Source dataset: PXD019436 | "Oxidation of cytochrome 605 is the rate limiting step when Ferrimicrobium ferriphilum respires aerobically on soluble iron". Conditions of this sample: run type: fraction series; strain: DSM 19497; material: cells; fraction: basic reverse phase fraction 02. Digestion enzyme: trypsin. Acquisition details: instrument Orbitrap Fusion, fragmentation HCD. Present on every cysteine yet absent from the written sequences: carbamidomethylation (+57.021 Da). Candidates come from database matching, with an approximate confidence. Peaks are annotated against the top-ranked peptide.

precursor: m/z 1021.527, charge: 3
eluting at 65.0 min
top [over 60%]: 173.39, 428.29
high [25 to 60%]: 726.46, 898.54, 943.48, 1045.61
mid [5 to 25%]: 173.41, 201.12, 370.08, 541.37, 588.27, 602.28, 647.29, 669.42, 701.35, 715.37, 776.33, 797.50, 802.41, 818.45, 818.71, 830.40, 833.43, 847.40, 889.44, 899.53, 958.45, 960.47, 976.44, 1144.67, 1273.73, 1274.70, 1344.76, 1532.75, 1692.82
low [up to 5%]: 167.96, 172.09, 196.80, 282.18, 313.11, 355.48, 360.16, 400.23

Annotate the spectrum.
428.29 y4, 541.37 y5, 669.42 y6, 726.46 y7, 797.50 y8, 898.54 y9, 1045.61 y10, 1144.67 y11, 1273.73 y12, 1344.76 y13, 960.47 y18++, 588.27 b5, 701.35 b6, 830.40 b7, 943.48 b8, 1532.75 b13, 201.12 a2, 802.41 a7, 282.18 internal-PLA, 360.16 internal-PDF, 602.28 internal-PDFLE, 715.37 internal-PDFLEI

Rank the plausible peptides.
DIPDFLEISLEM(+15.99)LGEAEVFTAGQIPLAK
Match confidence: 99%

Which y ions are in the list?
y4, y5, y6, y7, y8, y9, y10, y11, y12, y13 and y18.

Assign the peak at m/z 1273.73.
m/z 1273.73 is labelled y12, which refers to the last 12 residues (EVFTAGQIPLAK), charge 1+.